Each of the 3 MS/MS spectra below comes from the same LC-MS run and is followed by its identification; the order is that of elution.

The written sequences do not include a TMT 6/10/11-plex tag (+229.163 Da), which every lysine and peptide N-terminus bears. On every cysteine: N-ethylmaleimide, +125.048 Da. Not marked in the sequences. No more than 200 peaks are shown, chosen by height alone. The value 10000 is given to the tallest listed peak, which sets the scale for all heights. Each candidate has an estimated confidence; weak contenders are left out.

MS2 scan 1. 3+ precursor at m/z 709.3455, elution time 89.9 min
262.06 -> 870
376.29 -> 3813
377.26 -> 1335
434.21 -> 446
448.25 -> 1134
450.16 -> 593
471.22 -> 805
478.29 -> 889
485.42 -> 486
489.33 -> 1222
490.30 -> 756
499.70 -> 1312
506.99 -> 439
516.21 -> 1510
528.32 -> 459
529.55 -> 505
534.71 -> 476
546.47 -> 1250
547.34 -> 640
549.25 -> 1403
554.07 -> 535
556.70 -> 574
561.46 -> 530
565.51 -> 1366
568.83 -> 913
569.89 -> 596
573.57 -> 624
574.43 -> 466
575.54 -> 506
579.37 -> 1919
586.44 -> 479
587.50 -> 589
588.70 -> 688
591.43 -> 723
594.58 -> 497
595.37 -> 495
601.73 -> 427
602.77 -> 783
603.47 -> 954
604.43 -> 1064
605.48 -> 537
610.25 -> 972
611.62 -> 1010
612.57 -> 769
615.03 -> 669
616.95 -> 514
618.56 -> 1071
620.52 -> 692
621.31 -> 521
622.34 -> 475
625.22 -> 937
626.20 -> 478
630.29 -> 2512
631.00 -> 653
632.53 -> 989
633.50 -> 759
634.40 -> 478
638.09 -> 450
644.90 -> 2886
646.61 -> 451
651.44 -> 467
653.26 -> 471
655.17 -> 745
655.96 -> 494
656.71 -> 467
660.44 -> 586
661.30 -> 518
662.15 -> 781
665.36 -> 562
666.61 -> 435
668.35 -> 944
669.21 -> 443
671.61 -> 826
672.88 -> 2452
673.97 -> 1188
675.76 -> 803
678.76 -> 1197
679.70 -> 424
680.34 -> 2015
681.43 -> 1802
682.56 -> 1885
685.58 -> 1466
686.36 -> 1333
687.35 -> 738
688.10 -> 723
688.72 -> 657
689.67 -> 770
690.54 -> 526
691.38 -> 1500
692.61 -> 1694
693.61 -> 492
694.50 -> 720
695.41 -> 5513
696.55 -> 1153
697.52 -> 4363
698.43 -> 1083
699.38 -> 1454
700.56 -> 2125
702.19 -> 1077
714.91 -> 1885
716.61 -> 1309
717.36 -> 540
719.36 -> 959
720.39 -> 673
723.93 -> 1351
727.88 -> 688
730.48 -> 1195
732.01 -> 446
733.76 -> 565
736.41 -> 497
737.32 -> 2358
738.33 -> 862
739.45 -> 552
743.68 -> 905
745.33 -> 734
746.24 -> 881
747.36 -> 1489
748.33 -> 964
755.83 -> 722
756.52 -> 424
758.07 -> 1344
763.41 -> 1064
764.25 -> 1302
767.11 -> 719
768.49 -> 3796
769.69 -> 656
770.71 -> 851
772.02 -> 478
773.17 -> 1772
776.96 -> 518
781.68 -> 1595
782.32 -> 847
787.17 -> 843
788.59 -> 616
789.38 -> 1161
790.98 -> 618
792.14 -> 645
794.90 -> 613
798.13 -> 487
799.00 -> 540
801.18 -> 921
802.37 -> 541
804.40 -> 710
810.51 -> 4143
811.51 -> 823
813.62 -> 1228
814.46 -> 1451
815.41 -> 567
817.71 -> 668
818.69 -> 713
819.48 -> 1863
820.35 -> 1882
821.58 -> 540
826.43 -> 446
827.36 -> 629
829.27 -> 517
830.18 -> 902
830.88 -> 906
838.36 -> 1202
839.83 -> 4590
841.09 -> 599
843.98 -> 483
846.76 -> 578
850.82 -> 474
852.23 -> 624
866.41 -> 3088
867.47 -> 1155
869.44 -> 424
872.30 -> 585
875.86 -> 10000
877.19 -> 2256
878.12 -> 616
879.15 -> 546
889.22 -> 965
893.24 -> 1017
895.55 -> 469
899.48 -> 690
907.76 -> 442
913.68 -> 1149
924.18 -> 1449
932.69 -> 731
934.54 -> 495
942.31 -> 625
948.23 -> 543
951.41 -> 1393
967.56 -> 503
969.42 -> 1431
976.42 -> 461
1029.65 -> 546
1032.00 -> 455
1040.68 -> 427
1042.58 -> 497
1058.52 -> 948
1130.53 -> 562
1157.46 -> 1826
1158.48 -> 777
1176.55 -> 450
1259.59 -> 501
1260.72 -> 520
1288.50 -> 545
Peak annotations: 262.06 (y2), 448.25 (y4), 549.25 (y5), 680.34 (y6), 737.32 (y7), 838.36 (y8), 969.42 (y9), 1058.52 (b7), 1157.46 (b8), 579.37 (b8 2+), 1288.50 (b9), 644.90 (b9 2+), 695.41 (b10 2+), 723.93 (b11 2+), 789.38 (b12 2+), 839.83 (b13 2+), 875.86 (b14 2+), 768.49 (y14-H2O 2+), 866.41 (b14-H2O 2+), 738.33 (y7 M+1), 1158.48 (b8 M+1)
Sequence: ITESIGCVMTGMTADSR
Conf.: fairly confident, 90%
Other contenders: none close
Monoisotopic mass: 2125.0057 Da
Error: +4.2 ppm
Explained intensity: 24%
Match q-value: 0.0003
Measured neutral mass: 2125.015 Da

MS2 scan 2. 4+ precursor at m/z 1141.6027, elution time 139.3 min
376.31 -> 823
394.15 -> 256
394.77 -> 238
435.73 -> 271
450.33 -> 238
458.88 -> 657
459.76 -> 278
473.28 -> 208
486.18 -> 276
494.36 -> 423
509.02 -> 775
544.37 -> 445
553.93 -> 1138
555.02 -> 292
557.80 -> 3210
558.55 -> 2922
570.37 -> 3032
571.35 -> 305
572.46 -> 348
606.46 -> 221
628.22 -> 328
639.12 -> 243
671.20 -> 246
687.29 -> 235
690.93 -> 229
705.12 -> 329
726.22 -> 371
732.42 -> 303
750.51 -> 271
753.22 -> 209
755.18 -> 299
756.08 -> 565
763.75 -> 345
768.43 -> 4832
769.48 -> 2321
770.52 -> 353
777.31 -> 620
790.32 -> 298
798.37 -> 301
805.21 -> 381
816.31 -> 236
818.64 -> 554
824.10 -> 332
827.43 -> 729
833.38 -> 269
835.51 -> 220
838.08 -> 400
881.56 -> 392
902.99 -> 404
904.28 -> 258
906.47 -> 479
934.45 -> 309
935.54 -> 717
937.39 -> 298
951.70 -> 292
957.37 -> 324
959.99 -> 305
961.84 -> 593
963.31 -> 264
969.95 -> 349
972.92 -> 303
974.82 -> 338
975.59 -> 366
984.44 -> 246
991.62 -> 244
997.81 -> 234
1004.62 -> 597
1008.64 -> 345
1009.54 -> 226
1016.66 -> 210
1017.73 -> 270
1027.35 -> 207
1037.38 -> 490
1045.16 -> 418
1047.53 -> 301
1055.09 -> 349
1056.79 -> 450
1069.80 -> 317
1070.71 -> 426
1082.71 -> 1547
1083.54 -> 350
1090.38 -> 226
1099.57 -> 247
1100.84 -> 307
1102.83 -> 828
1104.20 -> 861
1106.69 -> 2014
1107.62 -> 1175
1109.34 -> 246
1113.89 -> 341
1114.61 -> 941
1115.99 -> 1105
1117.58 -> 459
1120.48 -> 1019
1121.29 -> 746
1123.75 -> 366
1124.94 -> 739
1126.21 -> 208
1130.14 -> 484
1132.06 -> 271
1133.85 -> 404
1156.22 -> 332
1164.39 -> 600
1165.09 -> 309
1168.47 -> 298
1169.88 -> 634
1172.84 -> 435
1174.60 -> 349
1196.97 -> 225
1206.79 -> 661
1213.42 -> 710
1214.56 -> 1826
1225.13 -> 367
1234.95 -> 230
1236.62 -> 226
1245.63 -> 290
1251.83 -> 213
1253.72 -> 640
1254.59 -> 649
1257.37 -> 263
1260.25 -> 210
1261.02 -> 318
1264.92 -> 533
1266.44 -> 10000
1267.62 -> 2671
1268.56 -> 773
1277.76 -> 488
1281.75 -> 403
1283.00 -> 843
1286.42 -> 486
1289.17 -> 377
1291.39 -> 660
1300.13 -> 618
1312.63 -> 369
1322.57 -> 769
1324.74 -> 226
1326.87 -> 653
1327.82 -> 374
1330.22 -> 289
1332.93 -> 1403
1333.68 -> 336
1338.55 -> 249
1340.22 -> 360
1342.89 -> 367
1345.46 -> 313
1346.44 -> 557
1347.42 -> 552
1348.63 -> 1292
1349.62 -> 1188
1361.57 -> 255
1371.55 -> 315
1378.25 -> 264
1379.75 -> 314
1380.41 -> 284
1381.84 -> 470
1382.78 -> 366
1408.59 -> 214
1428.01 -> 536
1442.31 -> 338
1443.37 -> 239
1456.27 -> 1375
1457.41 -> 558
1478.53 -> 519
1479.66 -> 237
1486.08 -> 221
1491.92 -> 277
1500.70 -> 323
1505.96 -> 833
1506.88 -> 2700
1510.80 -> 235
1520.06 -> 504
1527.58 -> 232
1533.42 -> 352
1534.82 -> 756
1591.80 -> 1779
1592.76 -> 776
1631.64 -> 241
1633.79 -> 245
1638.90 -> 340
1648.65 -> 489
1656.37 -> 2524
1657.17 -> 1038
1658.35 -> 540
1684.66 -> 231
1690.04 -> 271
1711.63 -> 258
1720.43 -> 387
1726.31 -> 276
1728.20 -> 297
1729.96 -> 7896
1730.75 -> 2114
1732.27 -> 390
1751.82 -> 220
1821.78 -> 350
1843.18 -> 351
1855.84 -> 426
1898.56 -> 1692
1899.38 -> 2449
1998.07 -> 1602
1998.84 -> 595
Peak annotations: 376.31 (y1), 473.28 (y2), 570.37 (y3), 768.43 (y5), 881.56 (y6), 1106.69 (y8), 553.93 (y8 2+), 1253.72 (y9), 1114.61 (b6), 557.80 (b6 2+), 1379.75 (b9), 1510.80 (b10), 1082.71 (b15 2+), 1591.80 (b23 2+), 1898.56 (b28 2+), 571.35 (y3 M+1), 1107.62 (y8 M+1)
Sequence: KAEEVVPPAMYQFSQYVCQQTGLEM(ox)PQLPTPPK
Conf.: confident, 99%
Other contenders: none close
Monoisotopic mass: 4562.3508 Da
Error: +6.8 ppm
Explained intensity: 18%
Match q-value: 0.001
Measured neutral mass: 4562.382 Da

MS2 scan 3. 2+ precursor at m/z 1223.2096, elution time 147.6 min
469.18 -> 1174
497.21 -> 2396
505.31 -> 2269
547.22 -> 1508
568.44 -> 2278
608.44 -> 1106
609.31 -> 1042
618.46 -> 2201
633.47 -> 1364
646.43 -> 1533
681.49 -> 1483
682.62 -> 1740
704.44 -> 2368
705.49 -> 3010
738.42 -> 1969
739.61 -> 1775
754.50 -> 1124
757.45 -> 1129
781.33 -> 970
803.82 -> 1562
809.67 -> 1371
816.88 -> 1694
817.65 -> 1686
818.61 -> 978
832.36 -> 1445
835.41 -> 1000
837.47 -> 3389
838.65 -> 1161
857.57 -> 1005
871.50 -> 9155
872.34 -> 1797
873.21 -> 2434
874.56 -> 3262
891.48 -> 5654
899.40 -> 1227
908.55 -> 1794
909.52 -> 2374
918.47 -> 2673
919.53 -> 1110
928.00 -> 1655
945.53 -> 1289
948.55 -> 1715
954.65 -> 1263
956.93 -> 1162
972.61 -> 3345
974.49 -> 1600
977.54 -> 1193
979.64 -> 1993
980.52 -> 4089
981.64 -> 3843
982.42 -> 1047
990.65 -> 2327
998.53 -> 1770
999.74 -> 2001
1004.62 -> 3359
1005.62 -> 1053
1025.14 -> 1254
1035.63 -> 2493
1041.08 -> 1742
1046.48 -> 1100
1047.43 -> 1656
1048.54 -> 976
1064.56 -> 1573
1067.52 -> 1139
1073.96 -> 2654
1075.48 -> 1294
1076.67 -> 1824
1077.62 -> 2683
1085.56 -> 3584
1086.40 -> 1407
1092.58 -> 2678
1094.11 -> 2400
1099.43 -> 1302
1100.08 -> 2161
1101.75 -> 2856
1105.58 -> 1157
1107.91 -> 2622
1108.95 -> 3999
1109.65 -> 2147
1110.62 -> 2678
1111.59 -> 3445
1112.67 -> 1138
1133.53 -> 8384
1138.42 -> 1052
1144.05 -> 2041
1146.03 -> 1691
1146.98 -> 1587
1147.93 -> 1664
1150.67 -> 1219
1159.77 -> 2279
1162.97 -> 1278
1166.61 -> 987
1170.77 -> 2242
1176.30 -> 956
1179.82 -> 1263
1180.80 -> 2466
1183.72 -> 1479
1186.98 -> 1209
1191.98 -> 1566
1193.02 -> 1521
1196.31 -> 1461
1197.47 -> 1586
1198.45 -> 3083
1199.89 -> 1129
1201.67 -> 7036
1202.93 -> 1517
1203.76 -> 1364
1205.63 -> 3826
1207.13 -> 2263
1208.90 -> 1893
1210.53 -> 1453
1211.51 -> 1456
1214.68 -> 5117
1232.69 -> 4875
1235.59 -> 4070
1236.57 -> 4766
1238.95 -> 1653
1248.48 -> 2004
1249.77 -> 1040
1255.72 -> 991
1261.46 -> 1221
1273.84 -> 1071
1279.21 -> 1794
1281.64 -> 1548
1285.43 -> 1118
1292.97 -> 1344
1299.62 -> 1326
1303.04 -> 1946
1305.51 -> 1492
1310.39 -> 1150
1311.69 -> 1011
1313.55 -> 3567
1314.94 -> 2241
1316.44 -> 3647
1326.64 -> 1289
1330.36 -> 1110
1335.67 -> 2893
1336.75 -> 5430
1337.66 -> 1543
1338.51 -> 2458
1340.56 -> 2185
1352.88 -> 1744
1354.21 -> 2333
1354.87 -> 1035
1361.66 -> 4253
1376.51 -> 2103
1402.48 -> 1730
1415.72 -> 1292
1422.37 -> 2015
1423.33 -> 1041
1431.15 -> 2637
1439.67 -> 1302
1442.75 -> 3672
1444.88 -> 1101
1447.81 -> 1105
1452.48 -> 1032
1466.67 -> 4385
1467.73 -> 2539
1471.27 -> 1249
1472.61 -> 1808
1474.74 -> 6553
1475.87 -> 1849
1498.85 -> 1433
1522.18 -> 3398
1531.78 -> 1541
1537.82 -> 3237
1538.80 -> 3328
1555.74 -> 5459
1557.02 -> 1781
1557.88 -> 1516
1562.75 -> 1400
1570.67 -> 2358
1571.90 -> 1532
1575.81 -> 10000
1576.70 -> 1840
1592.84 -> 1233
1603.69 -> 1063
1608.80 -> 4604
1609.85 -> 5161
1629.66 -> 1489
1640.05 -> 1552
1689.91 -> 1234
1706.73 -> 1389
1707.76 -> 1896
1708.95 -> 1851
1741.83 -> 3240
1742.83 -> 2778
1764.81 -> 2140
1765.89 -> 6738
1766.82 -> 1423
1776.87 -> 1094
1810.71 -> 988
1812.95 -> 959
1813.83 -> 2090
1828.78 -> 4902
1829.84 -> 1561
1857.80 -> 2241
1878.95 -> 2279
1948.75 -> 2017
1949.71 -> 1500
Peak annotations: 633.47 (y4), 704.44 (y5), 948.55 (y7), 1076.67 (y8), 1335.67 (y11), 1466.67 (y12), 1537.82 (y13), 1608.80 (y14), 1764.81 (y16), 497.21 (b3), 568.44 (b4), 681.49 (b5), 738.42 (b6), 837.47 (b7), 908.55 (b8), 979.64 (b9), 1110.62 (b10), 1741.83 (b16), 1812.95 (b17), 838.65 (b7 M+1), 1467.73 (y12 M+1), 1538.80 (y13 M+1), 1609.85 (y14 M+1), 1742.83 (b16 M+1)
Sequence: APVAIGVAAMSTAQMLASGLK
Conf.: fairly confident, 90%
Other contenders: none close
Monoisotopic mass: 2444.3901 Da
Error: +6.0 ppm
Explained intensity: 14%
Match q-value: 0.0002
Measured neutral mass: 2444.405 Da

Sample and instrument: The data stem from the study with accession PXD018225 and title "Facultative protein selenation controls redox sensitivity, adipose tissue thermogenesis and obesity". The origin of the sample is Mus musculus. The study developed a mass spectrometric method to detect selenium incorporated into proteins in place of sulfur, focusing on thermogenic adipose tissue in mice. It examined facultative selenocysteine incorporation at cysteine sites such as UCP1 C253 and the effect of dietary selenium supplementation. Peptides were produced with trypsin as the protease. Precursors were fragmented using CID; instrument: LTQ Orbitrap Velos. The fragment scans are low resolution (about ±0.5 m/z).